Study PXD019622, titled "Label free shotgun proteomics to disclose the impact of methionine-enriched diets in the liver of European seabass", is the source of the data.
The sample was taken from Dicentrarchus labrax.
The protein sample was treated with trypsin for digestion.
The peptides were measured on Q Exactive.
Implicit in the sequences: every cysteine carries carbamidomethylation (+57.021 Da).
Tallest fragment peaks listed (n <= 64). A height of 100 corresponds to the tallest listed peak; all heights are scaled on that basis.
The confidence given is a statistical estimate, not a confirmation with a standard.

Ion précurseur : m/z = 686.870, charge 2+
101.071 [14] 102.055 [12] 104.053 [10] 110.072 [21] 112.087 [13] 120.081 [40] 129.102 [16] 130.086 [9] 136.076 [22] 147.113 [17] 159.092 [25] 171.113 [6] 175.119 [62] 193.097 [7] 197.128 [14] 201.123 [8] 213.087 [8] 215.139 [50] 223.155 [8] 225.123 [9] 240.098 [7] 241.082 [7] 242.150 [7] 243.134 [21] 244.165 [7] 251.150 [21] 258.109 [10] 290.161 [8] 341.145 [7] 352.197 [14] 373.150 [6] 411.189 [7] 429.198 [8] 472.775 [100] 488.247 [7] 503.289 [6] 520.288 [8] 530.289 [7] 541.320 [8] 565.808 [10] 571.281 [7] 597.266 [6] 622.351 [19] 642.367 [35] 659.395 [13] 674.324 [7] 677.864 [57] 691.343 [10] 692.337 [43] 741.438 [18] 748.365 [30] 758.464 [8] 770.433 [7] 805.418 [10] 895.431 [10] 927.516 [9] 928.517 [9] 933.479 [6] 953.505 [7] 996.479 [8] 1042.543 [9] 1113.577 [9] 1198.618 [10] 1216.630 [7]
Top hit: ELADWVTNLRR
Certainty: confident
Also possible: n/a
PTMs: none
Calculated mass: 1371.7259 Da
Species: Dicentrarchus labrax
Observed mass: 1371.725 Da
Peak assignments:
mz,ion
102.055,a1
112.087,imm. R-NH3
159.092,imm. W
175.119,y1
201.123,VT internal
215.139,a2
225.123,b2-H2O
243.134,b2
373.150,ADW internal
411.189,b4-H2O
429.198,b4
472.775,y7^2
530.289,y8^2
541.320,y4-NH3
565.808,y9^2
597.266,b5-H2O
622.351,y10^2
642.367,y5-NH3
659.395,y5
677.864,prec-H2O^2
741.438,y6-NH3
758.464,y6
927.516,y7-NH3
928.517,y7-NH3 isotope
1042.543,y8-NH3
1113.577,y9-NH3
1198.618,b10